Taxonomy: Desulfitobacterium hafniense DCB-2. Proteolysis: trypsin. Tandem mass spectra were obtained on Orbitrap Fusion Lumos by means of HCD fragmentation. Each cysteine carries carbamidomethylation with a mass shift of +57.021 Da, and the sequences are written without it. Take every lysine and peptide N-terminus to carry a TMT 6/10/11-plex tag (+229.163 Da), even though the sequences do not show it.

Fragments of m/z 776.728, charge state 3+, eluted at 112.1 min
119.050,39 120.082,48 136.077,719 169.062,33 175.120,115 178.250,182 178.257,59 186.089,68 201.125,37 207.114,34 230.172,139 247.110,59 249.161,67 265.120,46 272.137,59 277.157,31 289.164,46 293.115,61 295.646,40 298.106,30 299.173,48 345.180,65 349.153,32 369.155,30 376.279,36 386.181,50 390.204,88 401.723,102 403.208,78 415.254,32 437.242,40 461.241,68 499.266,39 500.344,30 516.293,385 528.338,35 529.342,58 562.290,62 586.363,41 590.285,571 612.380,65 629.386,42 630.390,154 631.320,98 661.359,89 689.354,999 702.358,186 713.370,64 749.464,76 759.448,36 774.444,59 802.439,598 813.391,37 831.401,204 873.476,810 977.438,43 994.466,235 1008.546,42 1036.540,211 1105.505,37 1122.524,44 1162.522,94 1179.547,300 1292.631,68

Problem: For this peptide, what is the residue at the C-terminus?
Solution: Arginine, i.e. R.

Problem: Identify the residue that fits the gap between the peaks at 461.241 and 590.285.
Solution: Spacing 129.044 -> glutamate (E), residue mass 129.043.

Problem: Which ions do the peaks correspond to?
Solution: 689.35 b4 | 873.48 b6 | 136.08 immonium Y | 802.44 b5 | 590.29 b3 | 516.29 y4 | 1179.55 y10 | 994.47 y8 | 1036.54 b7 | 831.40 y7 | 702.36 y6 | 230.17 intact tag | 175.12 y1 | 631.32 y5 | 1162.52 y10-NH3 | 661.36 a4 | 390.20 b1 | 403.21 y3 | 1292.63 y11 | 461.24 b2 | 186.09 int(GQ) | 249.16 int(YL-CO) | 562.29 a3 | 293.12 int(YE) | 272.14 y2-NH3 | 774.44 a5 | 386.18 y3-NH3 | 299.17 int(LGQ) | 289.16 y2 | 265.12 int(YE-CO) | 1122.52 y9 | 977.44 y8-NH3 | 1008.55 a7 | 499.27 y4-NH3 | 813.39 y7-H2O | 1105.51 y9-NH3 | 349.15 int(GQY) | 277.16 int(YL)

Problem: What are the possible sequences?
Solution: CAEVIAYLGQYEADLNNR
P(correct): 0.99

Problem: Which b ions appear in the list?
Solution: b1, b2, b3, b4, b5, b6 and b7.